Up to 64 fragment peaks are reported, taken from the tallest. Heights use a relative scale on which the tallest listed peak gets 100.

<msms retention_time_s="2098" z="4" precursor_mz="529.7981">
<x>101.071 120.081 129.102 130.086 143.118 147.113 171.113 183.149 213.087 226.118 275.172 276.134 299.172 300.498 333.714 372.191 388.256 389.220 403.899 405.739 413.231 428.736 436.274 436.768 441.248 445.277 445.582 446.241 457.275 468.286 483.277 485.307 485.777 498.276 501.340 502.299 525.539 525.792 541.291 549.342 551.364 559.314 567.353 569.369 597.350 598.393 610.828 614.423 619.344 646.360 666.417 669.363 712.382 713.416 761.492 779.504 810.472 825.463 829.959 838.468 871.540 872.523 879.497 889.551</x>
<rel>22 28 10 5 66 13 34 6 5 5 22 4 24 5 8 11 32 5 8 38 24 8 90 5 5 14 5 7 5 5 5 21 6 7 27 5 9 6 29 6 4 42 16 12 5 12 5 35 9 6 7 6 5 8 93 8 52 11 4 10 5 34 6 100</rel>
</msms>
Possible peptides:
* RLRSDRDLPQPILDFFK, fairly high, 90%
Share of listed intensity explained: 20% | Bonds covered: 6 of 16 | Protein match: Citrate synthase (Amuc_1572, B2ULK6) | Location: 76-92 | Protein's organism: Akkermansia muciniphila | Neutral mass: 2115.163 Da
Fragment annotation: y1 at 147.113; y3 at 441.248; y5 at 669.363; y7 at 879.497; b7³⁺ at 300.498; b10²⁺ at 619.344; b10³⁺ at 413.231; b11³⁺ at 445.582; b12³⁺ at 483.277; b14²⁺ at 838.468; b14³⁺ at 559.314; y1-H2O at 129.102; y1-NH3 at 130.086; b8-NH3²⁺ at 498.276; b10-NH3²⁺ at 610.828; b14-NH3²⁺ at 829.959; precursor-NH3⁴⁺ at 525.539; Imm-Q at 101.071; Imm-F at 120.081; precursor-NH3⁴⁺ isotope at 525.792

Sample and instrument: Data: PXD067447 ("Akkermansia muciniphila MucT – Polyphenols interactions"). Sample from Akkermansia muciniphila ATCC BAA-835. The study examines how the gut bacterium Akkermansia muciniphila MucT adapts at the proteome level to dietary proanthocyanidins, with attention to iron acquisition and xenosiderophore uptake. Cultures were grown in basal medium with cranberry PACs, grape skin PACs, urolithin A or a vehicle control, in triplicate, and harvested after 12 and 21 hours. Cell pellets lysed by sonication in Tris buffer, proteins reduced, alkylated and trypsin digested; peptides analysed by nanoLC-MS/MS on an nLC1000 with an Orbitrap Exploris 480. Conditions of this sample: strain: MucT (ATCC BAA-835); material: cells; medium: basal medium; treatment: vehicle control; time: 21 h. The proteins had been digested by trypsin. The spectra come from Orbitrap Exploris 480, and fragmentation was by HCD.